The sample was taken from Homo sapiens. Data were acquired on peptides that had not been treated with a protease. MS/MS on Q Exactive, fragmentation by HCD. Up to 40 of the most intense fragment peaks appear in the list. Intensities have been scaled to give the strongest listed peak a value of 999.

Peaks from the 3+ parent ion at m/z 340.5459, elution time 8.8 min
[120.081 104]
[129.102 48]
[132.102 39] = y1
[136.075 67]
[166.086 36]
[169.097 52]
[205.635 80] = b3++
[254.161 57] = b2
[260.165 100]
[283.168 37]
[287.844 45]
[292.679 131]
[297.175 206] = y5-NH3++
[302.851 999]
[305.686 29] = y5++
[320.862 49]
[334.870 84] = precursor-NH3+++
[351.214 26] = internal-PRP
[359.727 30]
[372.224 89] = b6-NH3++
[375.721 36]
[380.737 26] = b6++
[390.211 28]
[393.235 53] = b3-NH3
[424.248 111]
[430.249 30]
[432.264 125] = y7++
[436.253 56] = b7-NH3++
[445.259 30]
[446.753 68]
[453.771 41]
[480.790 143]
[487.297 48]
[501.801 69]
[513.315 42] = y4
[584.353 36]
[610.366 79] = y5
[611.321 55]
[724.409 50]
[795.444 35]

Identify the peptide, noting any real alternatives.
#1 RPRPPRQL	confident, 99%

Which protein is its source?
Heterogeneous nuclear ribonucleoprotein D-like (HNRNPDL, O14979), residues 31 to 38.